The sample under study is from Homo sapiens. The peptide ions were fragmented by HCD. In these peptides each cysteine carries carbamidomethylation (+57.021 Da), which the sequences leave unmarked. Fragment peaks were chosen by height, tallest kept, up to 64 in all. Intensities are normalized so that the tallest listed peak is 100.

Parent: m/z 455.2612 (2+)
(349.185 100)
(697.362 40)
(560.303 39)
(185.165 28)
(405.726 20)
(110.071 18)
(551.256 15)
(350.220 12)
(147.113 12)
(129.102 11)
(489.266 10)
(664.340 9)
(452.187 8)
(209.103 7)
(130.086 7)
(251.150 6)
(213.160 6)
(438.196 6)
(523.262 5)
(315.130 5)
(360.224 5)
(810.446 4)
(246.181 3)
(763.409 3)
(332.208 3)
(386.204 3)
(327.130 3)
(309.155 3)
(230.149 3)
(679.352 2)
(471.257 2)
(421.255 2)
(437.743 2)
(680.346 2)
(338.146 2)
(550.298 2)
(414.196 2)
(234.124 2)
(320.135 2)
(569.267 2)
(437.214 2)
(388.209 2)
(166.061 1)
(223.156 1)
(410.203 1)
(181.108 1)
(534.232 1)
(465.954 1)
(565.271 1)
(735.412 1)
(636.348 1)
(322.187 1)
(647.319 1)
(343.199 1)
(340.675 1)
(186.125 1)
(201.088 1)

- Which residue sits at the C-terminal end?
  It is lysine (K).

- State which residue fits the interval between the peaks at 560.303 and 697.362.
  That is a gap of 137.059, so it matches histidine (H) (residue mass 137.059).

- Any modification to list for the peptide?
  None to report.

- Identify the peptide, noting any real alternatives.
  1. VLHAENVK	high, 99%

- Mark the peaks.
  147.113 (y1), 246.181 (y2), 360.224 (y3), 489.266 (y4), 560.303 (y5), 697.362 (y6), 349.185 (y6++), 810.446 (y7), 405.726 (y7++), 213.160 (b2), 350.220 (b3), 421.255 (b4), 550.298 (b5), 664.340 (b6), 763.409 (b7), 129.102 (y1-H2O), 130.086 (y1-NH3), 343.199 (y3-NH3), 471.257 (y4-H2O), 679.352 (y6-H2O), 340.675 (y6-NH3++), 332.208 (b3-H2O), 647.319 (b6-NH3), 185.165 (a2), 636.348 (a6), 735.412 (a7), 181.108 (internal HA-CO), 201.088 (internal AE), 209.103 (internal HA), 223.156 (internal LH-CO), 251.150 (internal LH), 315.130 (internal AEN), 320.135 (internal HAE-H2O), 322.187 (internal LHA), 338.146 (internal HAE), 414.196 (internal AENV), 452.187 (internal HAEN), 110.071 (Imm-H)